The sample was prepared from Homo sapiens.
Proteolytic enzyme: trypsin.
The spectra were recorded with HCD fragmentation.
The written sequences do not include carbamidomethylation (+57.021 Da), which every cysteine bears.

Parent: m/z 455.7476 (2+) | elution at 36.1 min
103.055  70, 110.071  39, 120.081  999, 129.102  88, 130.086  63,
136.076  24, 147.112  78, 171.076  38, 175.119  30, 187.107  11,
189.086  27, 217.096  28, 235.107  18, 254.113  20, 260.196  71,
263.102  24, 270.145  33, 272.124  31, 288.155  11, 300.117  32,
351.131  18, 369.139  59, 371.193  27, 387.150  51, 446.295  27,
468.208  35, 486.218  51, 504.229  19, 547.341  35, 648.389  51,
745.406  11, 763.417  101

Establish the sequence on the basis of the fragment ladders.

Precursor neutral mass is 909.481 Da (m/z 455.7476, charge state 2+).

Reading the y ions from the C-terminus, with water plus a proton (19.018) as the start:
y1 147.112: +128.094 = K
y2 260.196: +113.084 = L/I
y? 446.295: +186.099 = a gap that may be W, or S + V (this step gives no order)
y? 547.341: +101.046 = T
y? 648.389: +101.048 = T
y? 763.417: +115.028 = perhaps D
MH+ exceeds the last y ion by 147.07, corresponding to F

Combined: F<115.028>TT<186.099>LK. These steps give only the mass of each gap. L = Leu or Ile.

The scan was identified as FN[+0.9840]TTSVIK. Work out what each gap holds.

115.028 Da is N[+0.9840], whose residues add up to 115.027.
186.099 Da is SV, whose residues add up to 186.100.
The whole peptide comes to 909.481 Da, against 909.481 measured.

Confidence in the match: 99%
Fragment ions: F immonium = 120.081, y1-H2O+ = 129.102, y1-NH3+ = 130.086, y1+ = 147.112, int(TS-H2O) = 171.076, int(SV) = 187.107, int(TS) = 189.086, a2+ = 235.107, y2+ = 260.196, b2+ = 263.102, int(TSV-H2O) = 270.145, int(TSV) = 288.155, y4+ = 446.295, y5+ = 547.341, y6+ = 648.389, y7-H2O+ = 745.406, y7+ = 763.417